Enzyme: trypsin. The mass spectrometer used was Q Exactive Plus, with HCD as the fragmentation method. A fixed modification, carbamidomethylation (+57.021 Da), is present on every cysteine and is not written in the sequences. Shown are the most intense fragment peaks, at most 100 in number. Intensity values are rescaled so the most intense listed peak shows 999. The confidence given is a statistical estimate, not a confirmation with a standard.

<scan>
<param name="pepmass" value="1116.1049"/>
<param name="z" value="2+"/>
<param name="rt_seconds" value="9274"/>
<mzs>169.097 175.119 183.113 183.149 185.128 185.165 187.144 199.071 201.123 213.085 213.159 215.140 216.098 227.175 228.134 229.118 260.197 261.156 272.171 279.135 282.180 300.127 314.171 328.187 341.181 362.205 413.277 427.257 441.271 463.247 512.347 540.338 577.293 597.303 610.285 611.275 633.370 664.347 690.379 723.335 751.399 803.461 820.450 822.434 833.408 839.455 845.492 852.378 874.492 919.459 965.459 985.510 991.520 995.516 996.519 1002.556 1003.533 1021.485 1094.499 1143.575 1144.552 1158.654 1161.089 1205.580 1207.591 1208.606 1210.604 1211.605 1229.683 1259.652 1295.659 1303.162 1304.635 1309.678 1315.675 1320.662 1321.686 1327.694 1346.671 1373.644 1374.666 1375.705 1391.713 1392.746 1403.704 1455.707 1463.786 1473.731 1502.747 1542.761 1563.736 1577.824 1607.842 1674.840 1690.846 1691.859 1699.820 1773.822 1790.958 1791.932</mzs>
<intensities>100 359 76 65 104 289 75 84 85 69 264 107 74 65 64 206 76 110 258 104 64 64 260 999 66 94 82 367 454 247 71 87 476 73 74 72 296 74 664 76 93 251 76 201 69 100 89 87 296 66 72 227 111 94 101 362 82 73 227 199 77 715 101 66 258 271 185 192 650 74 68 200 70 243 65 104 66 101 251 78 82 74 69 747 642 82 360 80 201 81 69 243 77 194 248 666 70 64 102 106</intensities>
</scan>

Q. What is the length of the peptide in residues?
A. Length: 21 residues.

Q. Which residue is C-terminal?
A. Lysine (K).

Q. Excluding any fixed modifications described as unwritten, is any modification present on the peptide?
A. None.

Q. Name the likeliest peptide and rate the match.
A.
1) LDVLVNNAYAGVQAILNTTNK (prob. 0.99)

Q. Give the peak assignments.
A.
261.156 → y2
362.205 → y3
463.247 → y4
577.293 → y5
690.379 → y6
803.461 → y7
874.492 → y8
1002.556 → y9
1158.654 → y11
1229.683 → y12
1392.746 → y13
1463.786 → y14
1577.824 → y15
1691.859 → y16
229.118 → b2
328.187 → b3
441.271 → b4
540.338 → b5
839.455 → b8
1674.840 → y16-NH3
751.399 → b7-NH3
822.434 → b8-NH3
201.123 → a2
413.277 → a4
512.347 → a5
185.128 → internal AI
185.165 → internal VL-CO
213.159 → internal VL
216.098 → internal NT
227.175 → internal IL
228.134 → internal VQ
427.257 → internal DVLV